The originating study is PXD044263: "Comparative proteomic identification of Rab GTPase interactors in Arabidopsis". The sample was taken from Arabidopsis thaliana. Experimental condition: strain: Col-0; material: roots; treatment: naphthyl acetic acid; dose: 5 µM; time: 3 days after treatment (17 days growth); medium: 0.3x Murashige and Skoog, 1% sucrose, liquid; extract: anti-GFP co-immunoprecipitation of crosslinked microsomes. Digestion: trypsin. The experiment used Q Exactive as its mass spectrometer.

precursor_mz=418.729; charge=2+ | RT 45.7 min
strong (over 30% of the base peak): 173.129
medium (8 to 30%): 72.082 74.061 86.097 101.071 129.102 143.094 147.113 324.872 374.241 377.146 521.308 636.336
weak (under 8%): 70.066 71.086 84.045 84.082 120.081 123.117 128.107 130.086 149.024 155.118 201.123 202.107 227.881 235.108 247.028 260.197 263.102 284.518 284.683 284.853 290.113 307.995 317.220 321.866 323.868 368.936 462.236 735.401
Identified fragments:
147.113: y1
260.197: y2
317.220: y3
374.241: y4
521.308: y5
636.336: y6
735.401: y7
201.123: b2
129.102: y1-H2O
130.086: y1-NH3
74.061: a1
173.129: a2
235.108: internal-DF-CO
263.102: internal-DF
377.146: internal-DFGG
72.082: imm. V
84.082: imm. K-NH3
86.097: imm. L/I
120.081: imm. F
Best candidate: TVDFGGLK
Probability: 99%
Modified residues: none | Backbone bonds with an ion: 7 of 7 | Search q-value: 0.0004 | Precursor neutral mass: 835.443 Da